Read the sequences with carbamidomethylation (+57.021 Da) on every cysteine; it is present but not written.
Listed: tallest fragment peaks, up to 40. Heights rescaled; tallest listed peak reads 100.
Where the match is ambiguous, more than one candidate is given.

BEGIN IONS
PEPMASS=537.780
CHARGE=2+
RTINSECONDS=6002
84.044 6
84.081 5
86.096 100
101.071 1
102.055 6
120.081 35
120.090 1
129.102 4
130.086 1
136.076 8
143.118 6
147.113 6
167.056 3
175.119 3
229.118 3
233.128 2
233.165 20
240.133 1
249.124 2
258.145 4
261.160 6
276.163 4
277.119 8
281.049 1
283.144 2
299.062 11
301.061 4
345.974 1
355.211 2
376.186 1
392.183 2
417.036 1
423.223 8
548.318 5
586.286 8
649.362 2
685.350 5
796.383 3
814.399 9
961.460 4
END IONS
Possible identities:
1) IFEVYFEK (0.99)
PTMs: none | Theoretical neutral mass: 1073.5433 Da | Backbone bonds with an ion: 6 of 7 | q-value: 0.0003 | Protein match: Magnesium transport protein CorA (corA, O25901) | Location: 139-146 | Taxon: Helicobacter pylori | Observed mass: 1073.545 Da | Residues the ladder does not order: F6-E7
Fragment matches: {"86.096": "imm L/I", "120.081": "imm F", "233.165": "a2", "814.399": "y6", "277.119": "int FE", "423.223": "y3", "136.076": "imm Y", "586.286": "y4", "102.055": "imm E", "261.160": "b2", "84.044": "imm E-H2O", "147.113": "y1", "84.081": "imm K-NH3", "685.350": "y5", "961.460": "y7", "129.102": "y1-H2O", "258.145": "y2-H2O", "229.118": "int EV", "796.383": "y6-H2O", "249.124": "int FE-CO", "392.183": "int EVY", "130.086": "y1-NH3", "376.186": "int FEV"}

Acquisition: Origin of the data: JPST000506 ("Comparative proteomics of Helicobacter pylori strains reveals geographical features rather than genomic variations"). Protease for the digest: trypsin.